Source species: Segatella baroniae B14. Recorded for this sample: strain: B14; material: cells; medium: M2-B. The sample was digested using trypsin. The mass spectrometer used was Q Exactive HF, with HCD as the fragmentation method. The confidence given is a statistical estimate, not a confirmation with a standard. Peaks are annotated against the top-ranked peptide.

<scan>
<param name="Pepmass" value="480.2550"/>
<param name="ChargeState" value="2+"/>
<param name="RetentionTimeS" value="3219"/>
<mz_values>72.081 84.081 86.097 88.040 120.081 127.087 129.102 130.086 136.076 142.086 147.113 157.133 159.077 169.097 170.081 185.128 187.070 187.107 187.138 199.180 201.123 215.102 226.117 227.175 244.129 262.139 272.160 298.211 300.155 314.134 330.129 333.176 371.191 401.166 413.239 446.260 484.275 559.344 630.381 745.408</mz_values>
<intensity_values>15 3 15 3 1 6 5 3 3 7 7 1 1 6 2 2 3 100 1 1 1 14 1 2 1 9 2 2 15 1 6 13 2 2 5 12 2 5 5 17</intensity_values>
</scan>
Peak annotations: immonium V 72.081, immonium K-NH3 84.081, immonium L/I 86.097, a_1 88.040, y_1-H2O 129.102, y_1-NH3 130.086, y_1 147.113, internal-AI-CO 157.133, internal-DA-CO 159.077, internal-AI 185.128, internal-DA 187.070, a_2 187.107, internal-IL-CO 199.180, b_2 215.102, internal-IL 227.175, y_2-H2O 244.129, y_2 262.139, internal-AIL 298.211, internal-DAI 300.155, b_3 330.129, y_3 333.176, b_4 401.166, internal-DAIL 413.239, y_4 446.260, y_5 559.344, y_6 630.381, y_7 745.408
Candidate: DVDAILADK (99%)
Formula: C41H70N10O16
Measured neutral mass: 958.495 Da
Order not fixed by the main ion series: D1-V2